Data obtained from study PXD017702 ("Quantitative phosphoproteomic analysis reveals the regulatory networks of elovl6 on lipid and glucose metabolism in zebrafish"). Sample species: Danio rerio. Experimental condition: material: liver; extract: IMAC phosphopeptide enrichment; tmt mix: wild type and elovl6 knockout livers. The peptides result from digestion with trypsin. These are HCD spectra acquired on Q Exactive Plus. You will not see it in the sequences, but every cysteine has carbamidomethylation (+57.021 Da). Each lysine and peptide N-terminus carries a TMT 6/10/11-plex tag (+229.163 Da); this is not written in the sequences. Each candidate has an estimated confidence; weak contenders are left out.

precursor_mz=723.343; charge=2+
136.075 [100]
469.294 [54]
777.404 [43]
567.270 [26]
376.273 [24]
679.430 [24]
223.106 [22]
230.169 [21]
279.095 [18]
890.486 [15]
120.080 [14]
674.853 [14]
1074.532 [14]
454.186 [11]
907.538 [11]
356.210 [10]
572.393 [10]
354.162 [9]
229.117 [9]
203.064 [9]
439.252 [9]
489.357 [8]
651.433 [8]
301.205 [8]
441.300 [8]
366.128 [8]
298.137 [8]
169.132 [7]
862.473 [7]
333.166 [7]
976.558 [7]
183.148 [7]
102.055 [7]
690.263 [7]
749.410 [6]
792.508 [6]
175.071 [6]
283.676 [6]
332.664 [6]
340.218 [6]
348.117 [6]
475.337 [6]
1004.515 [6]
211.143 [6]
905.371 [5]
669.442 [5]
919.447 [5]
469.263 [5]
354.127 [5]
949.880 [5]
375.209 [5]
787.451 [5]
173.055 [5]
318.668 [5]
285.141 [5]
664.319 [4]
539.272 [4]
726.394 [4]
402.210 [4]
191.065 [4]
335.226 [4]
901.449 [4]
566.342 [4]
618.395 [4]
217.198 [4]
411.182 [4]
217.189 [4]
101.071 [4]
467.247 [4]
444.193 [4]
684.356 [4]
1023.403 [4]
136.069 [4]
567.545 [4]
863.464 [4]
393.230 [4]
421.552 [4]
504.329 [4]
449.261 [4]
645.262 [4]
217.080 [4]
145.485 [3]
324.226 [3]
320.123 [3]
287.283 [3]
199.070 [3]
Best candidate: GS[+79.9663]LPLLDSYDG - near certain
PTMs: phosphorylation on S2 | Intensity explained: 56% | Bond coverage: 7 of 10 | Order taken from the database: G1-S2, D7-S8, D10-G11
Interpreted peaks:
  191.065 y2+
  354.127 y3+
  454.186 b2+
  567.270 b3+
  664.319 b4+
  777.404 b5+
  890.486 b6+
  173.055 y2-H2O+
  356.210 b2-H3PO4+
  469.294 b3-H3PO4+
  566.342 b4-H3PO4+
  679.430 b5-H3PO4+
  792.508 b6-H3PO4+
  907.538 b7-H3PO4+
  1074.532 b8-H2O+
  539.272 a3+
  749.410 a5+
  175.071 internal DS-CO
  183.148 internal LP-CO
  203.064 internal DS
  211.143 internal LP
  229.117 internal LD
  279.095 internal YD
  324.226 internal LPL
  348.117 internal DSY-H2O
  366.128 internal DSY
  439.252 internal PLLD
  136.075 imm Y
  230.169 cleaved tag